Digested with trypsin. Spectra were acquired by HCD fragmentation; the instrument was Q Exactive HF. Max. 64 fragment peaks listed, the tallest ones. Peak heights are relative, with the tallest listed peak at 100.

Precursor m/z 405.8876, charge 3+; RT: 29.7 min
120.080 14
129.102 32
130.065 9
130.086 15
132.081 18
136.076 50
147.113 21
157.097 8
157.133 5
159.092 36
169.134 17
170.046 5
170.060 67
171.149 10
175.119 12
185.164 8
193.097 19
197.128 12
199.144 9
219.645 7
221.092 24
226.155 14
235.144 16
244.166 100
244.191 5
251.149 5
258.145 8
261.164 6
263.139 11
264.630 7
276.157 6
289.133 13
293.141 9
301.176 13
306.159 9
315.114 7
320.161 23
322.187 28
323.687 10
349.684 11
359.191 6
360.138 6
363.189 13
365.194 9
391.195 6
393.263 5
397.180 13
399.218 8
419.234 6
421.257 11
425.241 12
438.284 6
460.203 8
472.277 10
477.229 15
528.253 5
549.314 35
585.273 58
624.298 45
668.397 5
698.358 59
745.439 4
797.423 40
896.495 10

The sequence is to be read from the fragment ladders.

Precursor at m/z 405.8876 and 3+, hence neutral mass 1214.641 Da.

y ions read from the C-terminal end; the starting point is water plus a proton (19.018):
y1 175.119: +156.101 = R
y3 391.195: +216.076 = possibly D + T, or E + S (order not shown)
y4 528.253: +137.058 = H
y5 585.273: +57.020 = G
y6 698.358: +113.085 = L/I
y7 797.423: +99.065 = V
y8 896.495: +99.072 = V
Mass difference, last y ion to MH+: 319.15 = possibly R + Y (order not shown)

Here is the b series, read from the N-terminus and starting from a proton (1.007):
b 157.097: +156.090 = possibly R, or G + V (order not shown)
b 320.161: +163.064 = Y
b 419.234: +99.073 = V

Sequence with mass gaps: [156.090]YVVLGH[216.076]R. Leu and Ile weigh the same, so both are written L.

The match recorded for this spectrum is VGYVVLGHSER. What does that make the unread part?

Gap 156.090 -> VG (156.090)
Gap 216.076 -> SE (216.075)
The peptide's calculated mass is 1214.641 Da.

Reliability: confident, 99%
Identified fragments:
175.119,y1+
391.195,y3+
528.253,y4+
264.630,y4++
585.273,y5+
293.141,y5++
698.358,y6+
349.684,y6++
797.423,y7+
399.218,y7++
896.495,y8+
157.097,b2+
320.161,b3+
419.234,b4+
129.102,a2+
136.076,imm(Y)